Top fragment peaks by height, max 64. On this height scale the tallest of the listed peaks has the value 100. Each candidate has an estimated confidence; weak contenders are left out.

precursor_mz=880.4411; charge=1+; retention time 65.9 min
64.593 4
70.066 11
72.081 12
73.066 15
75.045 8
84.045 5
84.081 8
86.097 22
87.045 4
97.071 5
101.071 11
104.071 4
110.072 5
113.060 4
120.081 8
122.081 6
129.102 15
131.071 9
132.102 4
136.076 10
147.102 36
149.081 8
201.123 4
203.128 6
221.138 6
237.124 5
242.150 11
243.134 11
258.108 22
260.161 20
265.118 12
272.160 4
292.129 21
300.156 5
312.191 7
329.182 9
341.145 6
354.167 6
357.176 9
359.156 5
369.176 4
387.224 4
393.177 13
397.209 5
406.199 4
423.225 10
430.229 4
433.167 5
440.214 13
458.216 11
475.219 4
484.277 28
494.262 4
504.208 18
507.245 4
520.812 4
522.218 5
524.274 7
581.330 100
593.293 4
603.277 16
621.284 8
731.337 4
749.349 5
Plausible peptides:
- ADAVTYQL (very high)
Formula: C39H61N9O14
Backbone bonds with an ion: 5 of 7
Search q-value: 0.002
Species: Homo sapiens
Precursor neutral mass: 879.434 Da
Residues the ladder does not order: A1-A3
Ion assignments:
imm(V)	72.08
imm(Q-NH3)	84.05
imm(L/I)	86.10
imm(Q)	101.07
y1	132.10
imm(Y)	136.08
y2-H2O	242.15
b3	258.11
y2	260.16
internal AVT	272.16
a4	329.18
b4	357.18
internal TYQ	393.18
y3	423.23
a5	430.23
b5-H2O	440.21
b5	458.22
y4-NH3	507.25
y4	524.27
a6	593.29
b6-H2O	603.28
b6	621.28
b7-H2O	731.34
b7	749.35

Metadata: Source organism: Homo sapiens. Conditions of this sample: strain: HMy2.C1R transfected with HLA-B*40:02; material: B lymphoblastoid cells; extract: HLA class I-bound peptides (W6/32 immunoaffinity, acid elution). Prep note: protease digestion skipped. How were the spectra acquired? On Q Exactive, using HCD.